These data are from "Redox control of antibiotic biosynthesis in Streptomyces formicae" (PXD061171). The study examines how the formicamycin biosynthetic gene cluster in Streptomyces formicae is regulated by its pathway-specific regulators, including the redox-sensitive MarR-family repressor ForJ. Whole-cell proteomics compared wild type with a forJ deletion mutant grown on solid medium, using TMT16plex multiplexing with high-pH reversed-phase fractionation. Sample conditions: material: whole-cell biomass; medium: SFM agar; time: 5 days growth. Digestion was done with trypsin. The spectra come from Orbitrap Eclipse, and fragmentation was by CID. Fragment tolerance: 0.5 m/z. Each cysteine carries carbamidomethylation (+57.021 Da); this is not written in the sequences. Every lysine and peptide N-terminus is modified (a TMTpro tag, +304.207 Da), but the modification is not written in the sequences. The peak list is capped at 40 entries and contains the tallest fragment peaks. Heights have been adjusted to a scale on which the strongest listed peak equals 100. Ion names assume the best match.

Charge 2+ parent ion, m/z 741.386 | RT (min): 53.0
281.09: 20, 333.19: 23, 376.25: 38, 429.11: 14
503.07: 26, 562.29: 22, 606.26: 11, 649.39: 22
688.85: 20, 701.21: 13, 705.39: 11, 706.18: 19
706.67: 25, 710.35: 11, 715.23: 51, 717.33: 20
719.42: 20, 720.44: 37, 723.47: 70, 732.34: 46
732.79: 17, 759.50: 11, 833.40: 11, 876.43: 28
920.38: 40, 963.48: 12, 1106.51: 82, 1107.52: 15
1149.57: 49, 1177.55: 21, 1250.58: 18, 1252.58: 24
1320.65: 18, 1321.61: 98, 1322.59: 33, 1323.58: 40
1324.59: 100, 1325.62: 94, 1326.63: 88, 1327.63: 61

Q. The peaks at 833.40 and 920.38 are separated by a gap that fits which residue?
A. For a gap of 86.98, the match is serine (S), with residue mass 87.03.

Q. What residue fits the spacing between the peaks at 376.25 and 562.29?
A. A residue mass of 186.08, that of tryptophan (W), matches the observed gap of 186.04.

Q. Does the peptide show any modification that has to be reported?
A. None.

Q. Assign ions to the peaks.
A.
y3 333.19
b1 376.25
b2 562.29
y6 606.26
b3 649.39
y7-NH3 717.33
a4 720.44
prec-H2O^2 732.34
y8 833.40
b5 876.43
y9 920.38
b6 963.48
y10 1106.51
y10 M+1 1107.52
b8 1149.57
b9 1250.58

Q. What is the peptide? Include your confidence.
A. AWSVQSGETGR (confidence 99%)